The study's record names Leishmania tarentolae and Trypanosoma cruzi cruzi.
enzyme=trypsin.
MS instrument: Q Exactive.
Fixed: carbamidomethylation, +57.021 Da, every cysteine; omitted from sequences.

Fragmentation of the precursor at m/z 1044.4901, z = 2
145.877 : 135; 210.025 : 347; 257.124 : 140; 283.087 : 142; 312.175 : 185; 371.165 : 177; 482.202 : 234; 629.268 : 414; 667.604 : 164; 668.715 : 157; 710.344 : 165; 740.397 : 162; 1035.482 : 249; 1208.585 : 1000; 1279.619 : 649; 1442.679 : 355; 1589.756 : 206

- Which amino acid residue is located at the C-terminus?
  Arginine, i.e. R.

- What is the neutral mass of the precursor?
  Mass (neutral) 2086.966 Da, computed as (m/z − 1.00728) × 2.

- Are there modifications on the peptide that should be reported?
  Modifications to report: none.

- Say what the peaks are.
  y10 at 1208.585; y11 at 1279.619; b5-17 at 629.268; y12 at 1442.679; prec-18^2 at 1035.482; b4-17 at 482.202; y13 at 1589.756; y2 at 312.175; b3 at 371.165; y6 at 740.397; b2 at 257.124

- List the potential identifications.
  QQNQFYAPENQPISMHR 0.99

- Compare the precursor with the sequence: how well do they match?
  The mass error is +0.6 ppm, as the calculated m/z is 1044.4894.

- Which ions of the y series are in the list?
  y2, y6, y10, y11, y12 and y13.

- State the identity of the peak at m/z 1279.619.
  The peak at m/z 1279.619 comes from y11, that is, the last 11 residues (APENQPISMHR), charge 1+.